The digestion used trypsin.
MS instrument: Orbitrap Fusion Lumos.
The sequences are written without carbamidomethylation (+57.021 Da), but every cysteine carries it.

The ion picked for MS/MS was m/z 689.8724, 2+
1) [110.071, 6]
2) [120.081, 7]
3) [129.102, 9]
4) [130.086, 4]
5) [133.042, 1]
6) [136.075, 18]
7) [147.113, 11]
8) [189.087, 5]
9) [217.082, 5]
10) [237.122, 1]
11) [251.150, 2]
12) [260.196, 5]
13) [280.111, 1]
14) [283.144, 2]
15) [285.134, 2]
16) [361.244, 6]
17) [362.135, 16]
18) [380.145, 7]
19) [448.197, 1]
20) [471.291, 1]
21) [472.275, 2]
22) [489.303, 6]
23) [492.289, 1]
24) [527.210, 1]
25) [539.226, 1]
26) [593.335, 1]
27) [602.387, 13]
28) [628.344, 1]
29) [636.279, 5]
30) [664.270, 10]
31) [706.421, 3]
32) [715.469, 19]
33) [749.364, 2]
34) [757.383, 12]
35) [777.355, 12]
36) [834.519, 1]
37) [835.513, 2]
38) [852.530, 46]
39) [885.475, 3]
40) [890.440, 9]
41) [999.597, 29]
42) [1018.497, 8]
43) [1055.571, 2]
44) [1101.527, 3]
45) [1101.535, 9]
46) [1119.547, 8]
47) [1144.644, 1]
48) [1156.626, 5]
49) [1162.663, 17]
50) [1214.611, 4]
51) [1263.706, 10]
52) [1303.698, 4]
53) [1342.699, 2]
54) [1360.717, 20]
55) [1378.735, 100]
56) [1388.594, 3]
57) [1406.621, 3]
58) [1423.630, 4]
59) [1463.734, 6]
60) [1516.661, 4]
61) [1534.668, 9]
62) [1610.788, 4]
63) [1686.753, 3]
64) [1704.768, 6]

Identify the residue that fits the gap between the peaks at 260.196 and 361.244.
Between the peaks lies a gap of 101.048, matching threonine (T), for which the residue mass is 101.048.

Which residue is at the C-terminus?
K, lysine.

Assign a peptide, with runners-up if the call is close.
{"DTYFHLLQTLK": 0.99}

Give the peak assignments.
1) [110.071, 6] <imm(H)>
2) [120.081, 7] <imm(F)>
3) [129.102, 9] <y1-H2O>
4) [130.086, 4] <y1-NH3>
5) [133.042, 1] <?>
6) [136.075, 18] <imm(Y)>
7) [147.113, 11] <y1>
8) [189.087, 5] <a2>
9) [217.082, 5] <b2>
10) [237.122, 1] <?>
11) [251.150, 2] <int. HL>
12) [260.196, 5] <y2>
13) [280.111, 1] <?>
14) [283.144, 2] <?>
15) [285.134, 2] <int. FH>
16) [361.244, 6] <y3>
17) [362.135, 16] <b3-H2O>
18) [380.145, 7] <b3>
19) [448.197, 1] <int. YFH>
20) [471.291, 1] <y4-H2O>
21) [472.275, 2] <y4-NH3>
22) [489.303, 6] <y4>
23) [492.289, 1] <int. HLLQ>
24) [527.210, 1] <b4>
25) [539.226, 1] <?>
26) [593.335, 1] <?>
27) [602.387, 13] <y5>
28) [628.344, 1] <?>
29) [636.279, 5] <a5>
30) [664.270, 10] <b5>
31) [706.421, 3] <?>
32) [715.469, 19] <y6>
33) [749.364, 2] <a6>
34) [757.383, 12] <?>
35) [777.355, 12] <b6>
36) [834.519, 1] <y7-H2O>
37) [835.513, 2] <?>
38) [852.530, 46] <y7>
39) [885.475, 3] <?>
40) [890.440, 9] <b7>
41) [999.597, 29] <y8>
42) [1018.497, 8] <b8>
43) [1055.571, 2] <?>
44) [1101.527, 3] <?>
45) [1101.535, 9] <b9-H2O>
46) [1119.547, 8] <b9>
47) [1144.644, 1] <y9-H2O>
48) [1156.626, 5] <?>
49) [1162.663, 17] <y9>
50) [1214.611, 4] <b10-H2O>
51) [1263.706, 10] <y10>
52) [1303.698, 4] <?>
53) [1342.699, 2] <?>
54) [1360.717, 20] <?>
55) [1378.735, 100] <p>
56) [1388.594, 3] <?>
57) [1406.621, 3] <?>
58) [1423.630, 4] <?>
59) [1463.734, 6] <?>
60) [1516.661, 4] <?>
61) [1534.668, 9] <?>
62) [1610.788, 4] <?>
63) [1686.753, 3] <?>
64) [1704.768, 6] <?>

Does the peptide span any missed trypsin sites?
Zero missed sites.

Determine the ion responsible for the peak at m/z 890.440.
The annotation at m/z 890.440 is b7, which stands for the first 7 residues (DTYFHLL), charge 1+.

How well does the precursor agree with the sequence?
Taking 689.8719 as the calculated m/z, the error equals +0.7 ppm.

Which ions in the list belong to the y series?
y1, y2, y3, y4, y5, y6, y7, y8, y9 and y10.